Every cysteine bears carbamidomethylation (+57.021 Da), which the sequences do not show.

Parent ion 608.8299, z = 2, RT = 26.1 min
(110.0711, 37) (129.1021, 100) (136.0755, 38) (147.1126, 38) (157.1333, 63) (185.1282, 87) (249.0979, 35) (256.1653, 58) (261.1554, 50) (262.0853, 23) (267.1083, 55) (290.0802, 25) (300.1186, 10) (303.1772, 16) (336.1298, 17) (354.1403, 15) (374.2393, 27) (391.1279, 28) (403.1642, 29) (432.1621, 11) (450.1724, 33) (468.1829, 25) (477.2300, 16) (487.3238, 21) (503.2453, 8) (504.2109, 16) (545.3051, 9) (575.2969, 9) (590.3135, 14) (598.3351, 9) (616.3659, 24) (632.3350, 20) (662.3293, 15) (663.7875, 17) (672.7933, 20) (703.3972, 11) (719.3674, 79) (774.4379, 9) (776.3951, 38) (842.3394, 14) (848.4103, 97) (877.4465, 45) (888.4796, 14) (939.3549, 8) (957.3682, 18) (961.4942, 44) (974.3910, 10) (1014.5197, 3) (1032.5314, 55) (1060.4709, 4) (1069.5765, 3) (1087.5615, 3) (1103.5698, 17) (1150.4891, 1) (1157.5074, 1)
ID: LAALESSIEQR, high
Mods: none
Calculated mass: 1215.6459 Da
Organism: Homo sapiens
Residues whose order the peaks leave open: I8-E9, Q10-R11
Matched peaks:
a2: 157.1333
b2: 185.1282
b3: 256.1653
y2: 303.1772
y4: 545.3051
y5: 632.3350
y6: 719.3674
y7: 848.4103
y8: 961.4942
y9-H2O: 1014.5197
y9: 1032.5314
y10: 1103.5698

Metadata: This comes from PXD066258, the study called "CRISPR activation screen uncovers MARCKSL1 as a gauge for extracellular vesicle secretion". Origin (species): Homo sapiens. Digestion protease: trypsin. Spectra were acquired by HCD fragmentation.